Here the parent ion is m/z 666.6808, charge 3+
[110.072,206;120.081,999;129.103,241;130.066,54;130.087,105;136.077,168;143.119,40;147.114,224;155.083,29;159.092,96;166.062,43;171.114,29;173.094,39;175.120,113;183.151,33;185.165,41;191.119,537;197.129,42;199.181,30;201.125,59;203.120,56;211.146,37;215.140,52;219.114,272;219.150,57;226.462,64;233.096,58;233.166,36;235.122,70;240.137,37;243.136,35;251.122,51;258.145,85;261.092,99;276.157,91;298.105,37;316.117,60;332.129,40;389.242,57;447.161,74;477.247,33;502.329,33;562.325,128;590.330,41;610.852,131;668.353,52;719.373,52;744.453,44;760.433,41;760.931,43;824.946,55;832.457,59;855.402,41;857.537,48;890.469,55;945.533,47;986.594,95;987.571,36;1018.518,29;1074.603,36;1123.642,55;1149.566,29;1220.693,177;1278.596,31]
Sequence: AFMEADLPHELIELLEK
Confidence in the match: 99%
Other candidates: -
Modified residues: none | Elemental formula: C91H144N20O28S | Calculated monoisotopic mass: 1997.0180 Da | Mass error: +1.3 ppm | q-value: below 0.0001 | Neutral mass: 1997.021 Da
Explained peaks: y1 147.11, y2 276.16, y3 389.24, y4 502.33, y6 744.45, y7 857.54, y9 1123.64, y9(2+) 562.33, y10 1220.69, y10(2+) 610.85, y13(2+) 760.43, y14(2+) 824.95, y15(2+) 890.47, b2 219.11, y1-H2O 129.10, y1-NH3 130.09, y2-H2O 258.15, a2 191.12, internal-LP-CO 183.15, internal-LP 211.15, internal-EL-CO 215.14, internal-ME-CO 233.10, internal-PH 235.12, internal-EL 243.14, internal-ME 261.09, internal-EAD-H2O 298.11, internal-EAD 316.12, internal-MEA 332.13, internal-MEAD 447.16, internal-LPHE 477.25, internal-PHELI 590.33, internal-PHELIE 719.37, Imm-H 110.07, Imm-F 120.08, y13(2+) isotope 760.93

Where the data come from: Enzyme used for proteolysis: trypsin. Spectra were acquired by HCD fragmentation.